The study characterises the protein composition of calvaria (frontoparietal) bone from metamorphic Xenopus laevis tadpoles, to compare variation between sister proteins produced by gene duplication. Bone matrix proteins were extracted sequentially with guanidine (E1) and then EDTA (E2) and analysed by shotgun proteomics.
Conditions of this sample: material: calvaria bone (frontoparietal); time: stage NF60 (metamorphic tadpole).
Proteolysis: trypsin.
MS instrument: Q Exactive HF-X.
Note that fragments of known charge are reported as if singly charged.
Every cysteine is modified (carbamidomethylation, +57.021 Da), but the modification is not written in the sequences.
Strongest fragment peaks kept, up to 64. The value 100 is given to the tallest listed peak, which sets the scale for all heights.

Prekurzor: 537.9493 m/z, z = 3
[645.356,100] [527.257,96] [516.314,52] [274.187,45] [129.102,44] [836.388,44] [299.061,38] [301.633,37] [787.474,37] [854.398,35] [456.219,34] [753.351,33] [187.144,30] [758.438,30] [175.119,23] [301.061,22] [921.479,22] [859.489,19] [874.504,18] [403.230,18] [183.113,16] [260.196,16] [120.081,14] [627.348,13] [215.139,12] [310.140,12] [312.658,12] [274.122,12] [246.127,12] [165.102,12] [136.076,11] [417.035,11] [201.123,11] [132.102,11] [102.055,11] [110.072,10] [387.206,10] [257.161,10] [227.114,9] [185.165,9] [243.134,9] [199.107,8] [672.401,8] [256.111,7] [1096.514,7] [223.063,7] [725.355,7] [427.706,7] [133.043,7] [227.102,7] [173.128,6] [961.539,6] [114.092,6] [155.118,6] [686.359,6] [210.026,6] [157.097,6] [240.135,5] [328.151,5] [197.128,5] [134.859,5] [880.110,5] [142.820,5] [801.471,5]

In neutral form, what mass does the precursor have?
Evaluating 3 × (m/z − 1.00728) gives 1610.826 Da.

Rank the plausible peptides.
{"SRPDAPETIELEVR": "99%"}

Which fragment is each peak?
immonium E at 102.055, y(1) at 175.119, internal TI-CO at 187.144, internal TI-H2O at 197.128, internal PE-CO at 199.107, internal TI at 215.139, internal PE at 227.102, b(2)-NH3 at 227.114, internal IE at 243.134, y(2)-NH3 at 257.161, y(2) at 274.187, internal PET-H2O at 310.140, b(6)(2+) at 312.658, internal PET at 328.151, y(3) at 403.230, b(8)(2+) at 427.706, b(4) at 456.219, y(4) at 516.314, b(5) at 527.257, y(5)-H2O at 627.348, y(5) at 645.356, a(7) at 725.355, b(7) at 753.351, y(6) at 758.438, b(8)-H2O at 836.388, b(8) at 854.398, y(7) at 859.489

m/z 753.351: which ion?
m/z 753.351, ion b(7), the first 7 residues (SRPDAPE), charge 1+.

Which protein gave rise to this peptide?
Basement membrane-specific heparan sulfate proteoglycan core protein (hspg2.L, A0A8J0TCP3), residues 4345 to 4358 (other genes whose proteins hold it: 1).

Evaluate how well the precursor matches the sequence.
-0.2 ppm, based on a calculated m/z of 537.9494.

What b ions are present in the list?
b4, b5, b6, b7 and b8.